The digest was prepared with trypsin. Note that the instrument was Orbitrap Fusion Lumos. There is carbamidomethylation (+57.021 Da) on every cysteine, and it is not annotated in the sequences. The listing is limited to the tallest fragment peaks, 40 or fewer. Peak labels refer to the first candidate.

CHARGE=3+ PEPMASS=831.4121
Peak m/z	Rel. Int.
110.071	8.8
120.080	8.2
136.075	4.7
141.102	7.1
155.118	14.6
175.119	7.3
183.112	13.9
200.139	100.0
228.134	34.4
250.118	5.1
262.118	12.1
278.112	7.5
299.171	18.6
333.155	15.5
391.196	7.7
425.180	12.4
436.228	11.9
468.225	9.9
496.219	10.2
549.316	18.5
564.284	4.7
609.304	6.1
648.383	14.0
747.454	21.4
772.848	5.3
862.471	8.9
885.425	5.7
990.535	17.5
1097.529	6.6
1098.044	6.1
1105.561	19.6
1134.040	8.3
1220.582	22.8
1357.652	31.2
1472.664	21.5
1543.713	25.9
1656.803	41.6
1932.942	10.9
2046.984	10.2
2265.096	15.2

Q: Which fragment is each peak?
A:
y1+ 175.119
y3+ 436.228
y4+ 549.316
y5+ 648.383
y6+ 747.454
y7+ 862.471
y8+ 990.535
y9+ 1105.561
y10+ 1220.582
y11+ 1357.652
y12+ 1472.664
y13+ 1543.713
y14+ 1656.803
y16+ 1932.942
y17+ 2046.984
y18++ 1097.529
y19+ 2265.096
b2+ 228.134
b3+ 299.171
a2+ 200.139
int. NY-CO 250.118
int. FN 262.118
int. NY 278.112
int. AFN 333.155
int. NYI 391.196
int. FNY 425.180
int. AFNY 496.219
H immonium 110.071
F immonium 120.080
Y immonium 136.075

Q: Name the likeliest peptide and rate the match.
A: NIAFNYILADHDDQDVVLFNR [99%]

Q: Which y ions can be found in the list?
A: y1, y3, y4, y5, y6, y7, y8, y9, y10, y11, y12, y13, y14, y16, y17, y18 and y19.